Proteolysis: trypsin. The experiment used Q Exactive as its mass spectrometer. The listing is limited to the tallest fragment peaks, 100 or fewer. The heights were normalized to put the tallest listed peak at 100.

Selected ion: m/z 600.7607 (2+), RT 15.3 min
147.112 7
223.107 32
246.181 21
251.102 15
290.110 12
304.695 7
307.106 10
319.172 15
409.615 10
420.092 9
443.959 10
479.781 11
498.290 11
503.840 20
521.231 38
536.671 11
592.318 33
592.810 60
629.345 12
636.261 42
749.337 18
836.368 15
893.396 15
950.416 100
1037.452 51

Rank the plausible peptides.
YSGGSIDSDSGR
Conf.: 99%

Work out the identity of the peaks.
* 223.107 = a2+
* 251.102 = b2+
* 290.110 = b3-H2O+
* 319.172 = y3+
* 521.231 = y5+
* 636.261 = y6+
* 749.337 = y7+
* 836.368 = y8+
* 893.396 = y9+
* 950.416 = y10+
* 1037.452 = y11+

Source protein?
CLIP-associated protein (CLASP, Q8RWY6), residues 1068 to 1079 (not unique: other genes encoding it, 2).

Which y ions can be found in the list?
y3, y5, y6, y7, y8, y9, y10 and y11.

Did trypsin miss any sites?
There are none.